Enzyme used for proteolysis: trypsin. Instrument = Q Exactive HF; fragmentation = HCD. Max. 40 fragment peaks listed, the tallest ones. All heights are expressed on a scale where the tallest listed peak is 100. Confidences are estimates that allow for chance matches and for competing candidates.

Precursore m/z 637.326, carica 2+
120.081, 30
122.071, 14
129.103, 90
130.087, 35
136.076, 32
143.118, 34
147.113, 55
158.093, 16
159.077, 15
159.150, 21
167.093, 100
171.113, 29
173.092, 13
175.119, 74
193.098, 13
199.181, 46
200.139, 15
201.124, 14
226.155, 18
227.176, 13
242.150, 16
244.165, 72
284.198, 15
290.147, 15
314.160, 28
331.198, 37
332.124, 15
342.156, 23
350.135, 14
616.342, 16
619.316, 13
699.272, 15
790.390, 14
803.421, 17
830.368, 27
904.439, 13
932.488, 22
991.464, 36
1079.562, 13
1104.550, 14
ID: [+57.0215]-HFC[+57.0215]GGTLISPK, probability 0.55; alternatively H[+57.0215]FC[+57.0215]GGTLISPK, probability 0.35
Localization is not certain.
Neutral mass: 1272.637 Da
Annotated peaks under the best match:
120.081, 30 (F immonium)
122.071, 14 (none)
129.103, 90 (y1-H2O)
130.087, 35 (y1-NH3)
136.076, 32 (none)
143.118, 34 (none)
147.113, 55 (y1)
158.093, 16 (none)
159.077, 15 (internal GT)
159.150, 21 (none)
167.093, 100 (a1)
171.113, 29 (none)
173.092, 13 (none)
175.119, 74 (none)
193.098, 13 (none)
199.181, 46 (internal LI-CO)
200.139, 15 (none)
201.124, 14 (internal IS)
226.155, 18 (y2-H2O)
227.176, 13 (internal LI)
242.150, 16 (none)
244.165, 72 (y2)
284.198, 15 (none)
290.147, 15 (none)
314.160, 28 (a2)
331.198, 37 (y3)
332.124, 15 (none)
342.156, 23 (b2)
350.135, 14 (b6-H2O 2+)
616.342, 16 (none)
619.316, 13 (none)
699.272, 15 (b6-H2O)
790.390, 14 (none)
803.421, 17 (none)
830.368, 27 (b7)
904.439, 13 (none)
932.488, 22 (y9)
991.464, 36 (none)
1079.562, 13 (y10)
1104.550, 14 (none)